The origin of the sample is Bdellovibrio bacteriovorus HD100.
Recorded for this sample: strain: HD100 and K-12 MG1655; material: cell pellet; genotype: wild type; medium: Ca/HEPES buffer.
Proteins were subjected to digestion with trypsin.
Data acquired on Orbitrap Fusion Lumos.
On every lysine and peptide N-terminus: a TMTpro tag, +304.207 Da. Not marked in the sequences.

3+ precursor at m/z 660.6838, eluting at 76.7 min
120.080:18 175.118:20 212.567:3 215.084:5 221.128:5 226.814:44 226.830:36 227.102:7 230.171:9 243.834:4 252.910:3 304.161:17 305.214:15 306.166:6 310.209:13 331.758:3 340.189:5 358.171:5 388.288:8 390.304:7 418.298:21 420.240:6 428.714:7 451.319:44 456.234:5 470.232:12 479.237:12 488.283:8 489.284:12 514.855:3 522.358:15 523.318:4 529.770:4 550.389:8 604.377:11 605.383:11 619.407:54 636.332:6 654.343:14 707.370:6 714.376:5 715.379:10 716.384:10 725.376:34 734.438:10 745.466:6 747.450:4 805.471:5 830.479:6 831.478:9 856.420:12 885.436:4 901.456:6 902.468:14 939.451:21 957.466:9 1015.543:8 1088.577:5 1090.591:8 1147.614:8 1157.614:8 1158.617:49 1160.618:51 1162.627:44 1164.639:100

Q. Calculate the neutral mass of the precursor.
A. 1979.030 Da; that is (m/z − 1.00728) times 3.

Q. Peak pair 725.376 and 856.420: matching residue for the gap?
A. The step is 131.044; methionine (M) has residue mass 131.040 and matches it.

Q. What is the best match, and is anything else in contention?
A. DFSAMTFAADPAK
Posterior probability: 0.99

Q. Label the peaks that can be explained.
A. 120.080 [imm(F)], 305.214 [cleaved tag], 310.209 [y3++], 420.240 [b1], 451.319 [y1], 522.358 [y2], 619.407 [y3], 636.332 [b3-H2O], 654.343 [b3], 707.370 [y11++], 725.376 [b4], 734.438 [y4], 805.471 [y5], 856.420 [b5], 939.451 [b6-H2O], 957.466 [b6]